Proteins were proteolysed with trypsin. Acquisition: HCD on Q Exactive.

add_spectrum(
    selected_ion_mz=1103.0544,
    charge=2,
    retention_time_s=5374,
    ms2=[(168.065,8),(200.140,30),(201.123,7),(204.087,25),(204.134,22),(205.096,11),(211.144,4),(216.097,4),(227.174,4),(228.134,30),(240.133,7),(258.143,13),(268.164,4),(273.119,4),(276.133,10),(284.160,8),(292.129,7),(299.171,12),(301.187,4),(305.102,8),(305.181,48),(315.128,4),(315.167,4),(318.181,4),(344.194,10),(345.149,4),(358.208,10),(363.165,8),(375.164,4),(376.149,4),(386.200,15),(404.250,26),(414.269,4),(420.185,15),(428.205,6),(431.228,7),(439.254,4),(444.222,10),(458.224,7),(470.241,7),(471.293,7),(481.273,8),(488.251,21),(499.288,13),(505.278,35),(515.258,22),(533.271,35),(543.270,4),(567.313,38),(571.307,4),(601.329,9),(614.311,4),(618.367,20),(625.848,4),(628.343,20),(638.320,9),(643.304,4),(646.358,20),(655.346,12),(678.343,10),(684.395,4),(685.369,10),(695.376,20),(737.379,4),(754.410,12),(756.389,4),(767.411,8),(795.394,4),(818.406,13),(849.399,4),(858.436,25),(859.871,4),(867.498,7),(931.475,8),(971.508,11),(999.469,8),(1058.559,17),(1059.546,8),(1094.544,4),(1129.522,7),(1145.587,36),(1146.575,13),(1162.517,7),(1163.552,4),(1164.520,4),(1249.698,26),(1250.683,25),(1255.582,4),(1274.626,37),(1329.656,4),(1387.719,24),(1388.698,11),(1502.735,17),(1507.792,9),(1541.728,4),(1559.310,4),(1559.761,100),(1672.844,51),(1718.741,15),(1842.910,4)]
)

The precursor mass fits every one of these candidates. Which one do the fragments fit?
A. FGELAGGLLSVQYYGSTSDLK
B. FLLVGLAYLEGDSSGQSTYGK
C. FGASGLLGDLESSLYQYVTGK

Candidate C: FGASGLLGDLESSLYQYVTGK.

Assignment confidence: very high, 99%
Peak labels: [(201.123, "internal SL"), (204.134, "y2"), (205.096, "b2"), (216.097, "internal GAS"), (227.174, "internal LL"), (240.133, "internal SGL-18"), (258.143, "internal SGL"), (273.119, "internal GASG"), (276.133, "b3"), (292.129, "internal YQ"), (305.181, "y3"), (363.165, "b4"), (404.250, "y4"), (420.185, "b5"), (505.278, "a6"), (515.258, "b6-18"), (533.271, "b6"), (567.313, "y5"), (628.343, "b7-18"), (646.358, "b7"), (678.343, "y6-17"), (685.369, "b8-18"), (695.376, "y6"), (818.406, "b9"), (858.436, "y7"), (931.475, "b10"), (971.508, "y8"), (1058.559, "y9"), (1094.544, "precursor-17^2"), (1145.587, "y10"), (1274.626, "y11"), (1329.656, "b14-18"), (1387.719, "y12"), (1502.735, "y13"), (1541.728, "y14-18"), (1559.761, "y14"), (1672.844, "y15")]